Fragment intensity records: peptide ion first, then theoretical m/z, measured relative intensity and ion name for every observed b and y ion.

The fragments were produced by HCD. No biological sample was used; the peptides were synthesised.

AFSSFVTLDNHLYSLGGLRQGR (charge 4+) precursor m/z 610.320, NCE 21
{740.72, 100} y20^3
{633.68, 27} y17^3
{711.71, 22} y19^3
{219.11, 20} b2
{600.66, 19} y16^3
{682.70, 18} y18^3
{306.14, 5} b3
{900.48, 5} y16^2
{793.41, 3} y14^2
{566.97, 3} y15^3
{849.96, 2} y15^2
{789.74, 2} y21^3
{529.28, 2} y14^3
{540.25, 2} b5
{736.38, 1} b20^3
{490.94, 1} y13^3
{553.81, 1} y10^2
{393.18, 1} b4
{639.31, 1} b6
{950.01, 1} y17^2
{678.88, 1} y12^2

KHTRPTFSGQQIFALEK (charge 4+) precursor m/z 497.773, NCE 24
{634.83, 100} b11^2
{607.34, 86} y5
{570.80, 60} b10^2
{720.43, 23} y6
{460.28, 21} y4
{506.77, 19} b9^2
{380.87, 17} b10^3
{691.37, 14} b12^2
{304.18, 11} y5^2
{423.55, 8} b11^3
{389.24, 7} y3
{478.26, 6} b8^2
{848.49, 6} y7
{147.11, 5} y1
{276.16, 5} y2
{620.66, 4} y16^3
{360.72, 3} y6^2
{800.42, 2} b14^2
{424.75, 2} y7^2
{533.95, 1} b14^3
{764.90, 1} b13^2
{434.74, 1} b7^2
{230.64, 1} y4^2
{1140.59, 1} b10
{510.27, 1} b13^3

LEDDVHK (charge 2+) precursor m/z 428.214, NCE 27
{613.29, 100} y5
{742.34, 90} y6
{243.13, 35} b2
{147.11, 34} y1
{284.17, 22} y2
{383.24, 17} y3
{498.27, 12} y4
{371.67, 4} y6^2
{358.16, 2} b3

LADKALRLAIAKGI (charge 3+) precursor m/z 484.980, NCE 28
{670.42, 100} y13^2
{634.91, 93} y12^2
{513.35, 38} y10^2
{577.39, 37} y11^2
{632.91, 30} b12^2
{185.13, 27} b2
{189.12, 25} y2
{568.86, 19} b11^2
{661.42, 18} b13^2
{441.28, 17} b8^2
{476.80, 16} b9^2
{952.59, 14} b9
{317.22, 11} y3
{132.10, 11} y1
{477.83, 10} y9^2
{533.34, 10} b10^2
{384.74, 8} b7^2
{388.26, 8} y4
{300.16, 8} b3
{1136.71, 5} b11
{881.56, 5} b8
{428.25, 4} b4
{501.34, 4} y5
{768.47, 4} b7
{499.29, 3} b5
{1065.68, 3} b10
{572.38, 3} y6
{685.46, 3} y7
{421.28, 2} y8^2
{612.37, 2} b6
{1025.68, 1} y10

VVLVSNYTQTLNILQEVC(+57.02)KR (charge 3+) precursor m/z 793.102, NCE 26
{984.00, 100} y16^2
{1090.08, 54} y18^2
{1033.54, 45} y17^2
{199.14, 39} b2
{312.23, 34} b3
{940.49, 21} y15^2
{801.94, 19} y13^2
{883.47, 15} y14^2
{411.30, 7} b4
{932.50, 6} y7
{751.41, 6} y12^2
{175.12, 4} y1
{819.41, 3} y6
{1159.63, 3} y9
{1139.61, 2} y19^2
{691.36, 1} y5
{687.38, 1} y11^2
{562.31, 1} y4
{498.33, 1} b5

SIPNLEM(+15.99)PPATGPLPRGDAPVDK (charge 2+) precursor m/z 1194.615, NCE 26
{1094.56, 100} y21^2
{1587.85, 26} y16
{529.30, 13} y5
{794.43, 11} y16^2
{867.95, 9} y17^2
{801.38, 7} b7
{1859.93, 7} b18
{1221.66, 5} y12
{1490.80, 5} y15
{1734.88, 5} y17
{954.50, 4} y9
{458.26, 4} y4
{1121.56, 4} b22^2
{654.35, 2} b6
{1167.57, 2} b11

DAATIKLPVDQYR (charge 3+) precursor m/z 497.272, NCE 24
{652.37, 100} y11^2
{187.07, 59} b2
{616.85, 57} y10^2
{777.39, 41} y6
{581.27, 25} y4
{566.33, 24} y9^2
{509.79, 21} y8^2
{258.11, 15} b3
{389.20, 14} y6^2
{890.47, 12} y7
{466.24, 9} y3
{713.42, 8} b7
{359.16, 5} b4
{680.34, 5} y5
{405.74, 4} b8^2
{1018.57, 3} y8
{445.74, 3} y7^2
{338.18, 2} y2
{472.24, 2} b5
{291.14, 2} y4^2
{600.34, 1} b6
{175.12, 1} y1
{687.89, 1} y12^2
{357.21, 1} b7^2
{909.54, 1} b9
{810.47, 1} b8
{300.67, 1} b6^2
{233.62, 1} y3^2
{455.27, 1} b9^2
{1131.65, 1} y9

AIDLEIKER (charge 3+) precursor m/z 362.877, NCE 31
{674.38, 100} y5
{545.34, 94} y4
{432.26, 63} y3
{175.12, 36} y1
{304.16, 23} y2
{451.75, 23} y7^2
{394.24, 21} y6^2
{902.49, 16} y7
{787.47, 14} y6
{185.13, 9} b2
{273.17, 8} y4^2
{337.70, 7} y5^2
{300.16, 2} b3
{508.29, 2} y8^2
{216.63, 2} y3^2

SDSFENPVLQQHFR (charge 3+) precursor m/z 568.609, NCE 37
{828.45, 100} y6
{203.07, 65} b2
{715.36, 55} y5
{1024.57, 52} y8
{512.79, 51} y8^2
{587.30, 35} y4
{459.25, 25} y3
{322.19, 21} y2
{175.12, 21} y1
{927.52, 20} y7
{290.10, 18} b3
{414.73, 13} y6^2
{1138.61, 10} y9
{569.81, 7} y9^2
{464.26, 7} y7^2
{1267.65, 3} y10
{358.19, 3} y5^2
{634.33, 2} y10^2
{566.21, 2} b5
{680.25, 1} b6
{437.17, 1} b4
{707.86, 1} y11^2
{230.13, 1} y3^2
{751.38, 1} y12^2